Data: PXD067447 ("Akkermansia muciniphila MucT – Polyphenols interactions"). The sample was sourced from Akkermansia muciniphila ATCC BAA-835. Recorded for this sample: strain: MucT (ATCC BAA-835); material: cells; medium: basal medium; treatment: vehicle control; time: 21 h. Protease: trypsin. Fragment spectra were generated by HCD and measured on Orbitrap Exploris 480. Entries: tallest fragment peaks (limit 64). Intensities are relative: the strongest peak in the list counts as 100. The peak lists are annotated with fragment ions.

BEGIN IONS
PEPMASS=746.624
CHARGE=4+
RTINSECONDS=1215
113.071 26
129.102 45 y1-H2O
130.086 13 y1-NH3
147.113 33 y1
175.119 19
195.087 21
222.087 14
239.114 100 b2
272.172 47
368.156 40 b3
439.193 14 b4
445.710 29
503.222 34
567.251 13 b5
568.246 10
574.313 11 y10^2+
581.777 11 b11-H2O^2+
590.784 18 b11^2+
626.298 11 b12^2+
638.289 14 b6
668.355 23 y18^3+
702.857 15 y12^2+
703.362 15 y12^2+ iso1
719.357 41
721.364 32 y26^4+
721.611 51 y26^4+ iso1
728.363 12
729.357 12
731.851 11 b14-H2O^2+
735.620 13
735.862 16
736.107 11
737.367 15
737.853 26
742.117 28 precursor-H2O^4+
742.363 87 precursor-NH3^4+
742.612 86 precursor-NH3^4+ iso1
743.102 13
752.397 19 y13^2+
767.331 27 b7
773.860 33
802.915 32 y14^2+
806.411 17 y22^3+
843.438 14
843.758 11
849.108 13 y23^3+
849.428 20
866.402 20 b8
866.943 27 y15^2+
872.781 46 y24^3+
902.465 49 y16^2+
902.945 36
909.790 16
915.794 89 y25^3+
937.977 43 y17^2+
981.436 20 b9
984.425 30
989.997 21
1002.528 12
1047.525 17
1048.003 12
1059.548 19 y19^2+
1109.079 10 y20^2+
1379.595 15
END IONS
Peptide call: THEAQAEVDKAAQTVQETNNTRAETIK (0.99)
Molecular formula: C122H203N39O48; Theoretical neutral mass: 2982.4643 Da; Intensity explained: 65%; Bond coverage: 17 of 26; Organism: Akkermansia muciniphila